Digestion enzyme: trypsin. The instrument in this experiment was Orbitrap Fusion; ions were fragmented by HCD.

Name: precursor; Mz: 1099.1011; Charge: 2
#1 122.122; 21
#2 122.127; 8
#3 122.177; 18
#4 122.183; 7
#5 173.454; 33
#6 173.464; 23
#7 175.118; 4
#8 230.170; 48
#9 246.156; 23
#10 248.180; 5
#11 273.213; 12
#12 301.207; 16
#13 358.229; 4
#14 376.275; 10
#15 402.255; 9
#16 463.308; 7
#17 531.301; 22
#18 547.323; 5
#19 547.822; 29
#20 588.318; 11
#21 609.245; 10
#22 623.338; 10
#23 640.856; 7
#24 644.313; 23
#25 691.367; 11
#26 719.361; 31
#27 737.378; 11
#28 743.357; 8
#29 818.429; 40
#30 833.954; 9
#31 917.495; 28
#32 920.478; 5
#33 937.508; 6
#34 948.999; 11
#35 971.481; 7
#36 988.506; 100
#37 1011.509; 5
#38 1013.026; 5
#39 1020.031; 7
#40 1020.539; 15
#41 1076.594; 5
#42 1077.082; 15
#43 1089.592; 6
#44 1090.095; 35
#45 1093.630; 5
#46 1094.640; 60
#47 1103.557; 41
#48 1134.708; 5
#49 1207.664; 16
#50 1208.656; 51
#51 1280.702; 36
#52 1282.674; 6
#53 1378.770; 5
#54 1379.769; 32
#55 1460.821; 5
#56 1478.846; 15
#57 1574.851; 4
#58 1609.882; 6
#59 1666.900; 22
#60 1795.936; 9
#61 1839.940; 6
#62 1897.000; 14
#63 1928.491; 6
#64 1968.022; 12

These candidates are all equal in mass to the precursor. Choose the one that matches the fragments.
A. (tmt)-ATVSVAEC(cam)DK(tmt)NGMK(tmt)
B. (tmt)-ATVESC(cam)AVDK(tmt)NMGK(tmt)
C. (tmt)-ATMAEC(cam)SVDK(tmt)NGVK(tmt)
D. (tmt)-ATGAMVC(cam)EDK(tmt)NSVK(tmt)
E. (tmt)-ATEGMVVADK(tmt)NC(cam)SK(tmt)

E. Number of matched b and y ions: 6 for A, 6 for B, 6 for C, 7 for D and 25 for E.

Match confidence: 0.99
Interpreted peaks: y1 (376.28), y2 (463.31), y3 (623.34), y4 (737.38), y5 (1094.64), y7 (1280.70), y7++ (640.86), y8 (1379.77), y9 (1478.85), y10 (1609.88), y11 (1666.90), y11++ (833.95), y12 (1795.94), y13 (1897.00), y13++ (949.00), b1 (301.21), b2 (402.26), b3 (531.30), b4 (588.32), b5 (719.36), b6 (818.43), b7 (917.50), b9 (1103.56), b10 (1460.82), b11 (1574.85), a1 (273.21), a5 (691.37), prec-H2O++ (1090.10), intact tag (230.17)